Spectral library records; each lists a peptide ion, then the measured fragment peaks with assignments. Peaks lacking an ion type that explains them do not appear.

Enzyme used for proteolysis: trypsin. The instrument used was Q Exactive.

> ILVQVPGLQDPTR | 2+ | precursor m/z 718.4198
175.119 (477) <y1>
199.181 (214) <a2>
227.176 (285) <b2>
254.150 (117) <internal VPG>
327.203 (107) <internal VQV>
341.218 (231) <internal LVQ>
373.219 (200) <y3>
454.301 (83) <b4>
883.462 (999) <y8>
982.539 (163) <y9>
1110.583 (108) <y10>
Reliability: 99%

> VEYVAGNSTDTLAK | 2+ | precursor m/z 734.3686
129.102 (447) <y1-18>
130.086 (92) <y1-17>
136.076 (615) <Imm-Y>
143.118 (77) <internal VA-28>
147.113 (109) <y1>
171.113 (97) <internal VA>
201.123 (505) <a2>
218.150 (73) <y2>
229.118 (798) <b2>
235.144 (331) <internal YV-28>
263.139 (154) <internal YV>
265.118 (64) <internal EY-28>
293.112 (80) <internal EY>
331.234 (42) <y3>
374.172 (59) <b3-18>
392.181 (462) <b3>
432.283 (126) <y4>
547.307 (47) <y5>
648.358 (56) <y6>
849.435 (60) <y8>
889.436 (38) <y9-17>
906.456 (540) <y9>
959.486 (51) <y10-18>
960.472 (53) <y10-17>
977.490 (999) <y10>
1076.563 (205) <y11>
1239.628 (232) <y12>
Reliability: 99%